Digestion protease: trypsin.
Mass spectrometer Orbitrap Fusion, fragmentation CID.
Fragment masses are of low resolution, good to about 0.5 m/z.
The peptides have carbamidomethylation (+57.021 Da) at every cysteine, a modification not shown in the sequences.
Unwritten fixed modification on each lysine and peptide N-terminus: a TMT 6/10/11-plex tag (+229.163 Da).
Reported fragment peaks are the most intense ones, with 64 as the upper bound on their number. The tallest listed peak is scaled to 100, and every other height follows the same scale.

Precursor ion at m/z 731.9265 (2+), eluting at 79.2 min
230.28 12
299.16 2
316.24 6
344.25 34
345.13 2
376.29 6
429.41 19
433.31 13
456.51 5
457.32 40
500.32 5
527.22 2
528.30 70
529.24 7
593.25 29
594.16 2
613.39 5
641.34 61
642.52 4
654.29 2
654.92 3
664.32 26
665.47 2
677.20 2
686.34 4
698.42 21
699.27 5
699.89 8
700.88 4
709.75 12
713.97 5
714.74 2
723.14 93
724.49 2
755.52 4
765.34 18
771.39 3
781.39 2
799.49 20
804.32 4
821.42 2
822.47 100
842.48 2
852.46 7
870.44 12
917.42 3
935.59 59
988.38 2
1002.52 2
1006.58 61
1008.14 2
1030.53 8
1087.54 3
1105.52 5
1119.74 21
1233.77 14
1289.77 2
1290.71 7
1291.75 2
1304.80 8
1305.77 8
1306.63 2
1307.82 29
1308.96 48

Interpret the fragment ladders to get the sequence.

The precursor at m/z 731.9265, charge 2+, has a neutral mass of 1461.838 Da.

Take water plus a proton (19.018) as the start and read the y series from the C-terminus:
y1 376.29: +357.27 = K(+229.16)
y2 433.31: +57.02 = G
y3 593.25: +159.94 = C(+57.02)
y4 664.32: +71.07 = A
y5 765.34: +101.02 = T
y6 822.47: +57.13 = G
y7 935.59: +113.12 = L/I
y8 1006.58: +70.99 = A
y9 1119.74: +113.16 = L/I
MH+ minus the last y ion: 343.11 = N with the terminal +229.16

b fragments, read from the N-terminus, starting with one proton (1.007):
b1 344.25: +343.24 = N with the terminal +229.16
b2 457.32: +113.07 = L/I
b3 528.30: +70.98 = A
b4 641.34: +113.04 = L/I
b5 698.42: +57.08 = G
b6 799.49: +101.07 = T
b7 870.44: +70.95 = A
b8 1030.53: +160.09 = C(+57.02)
b9 1087.54: +57.01 = G
Last b -> MH+ - H2O (whole peptide): 357.30 = K(+229.16)

The matched peptide reads NLALGTACGK and has a calculated mass of 1461.838 Da. The mass differences alone cannot distinguish L from I.

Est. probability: 0.99
Fragment assignments: 316.24 (a1+) | 344.25 (b1+) | 376.29 (y1+) | 429.41 (a2+) | 433.31 (y2+) | 457.32 (b2+) | 500.32 (a3+) | 528.30 (b3+) | 529.24 (b3+ isotope) | 593.25 (y3+) | 594.16 (y3+ isotope) | 613.39 (a4+) | 641.34 (b4+) | 642.52 (b4+ isotope) | 664.32 (y4+) | 665.47 (y4+ isotope) | 698.42 (b5+) | 699.27 (b5+ isotope) | 723.14 (parent-H2O++) | 765.34 (y5+) | 781.39 (b6-H2O+) | 799.49 (b6+) | 822.47 (y6+) | 852.46 (b7-H2O+) | 870.44 (b7+) | 917.42 (y7-H2O+) | 935.59 (y7+) | 1002.52 (a8+) | 1006.58 (y8+) | 1030.53 (b8+) | 1087.54 (b9+) | 1119.74 (y9+)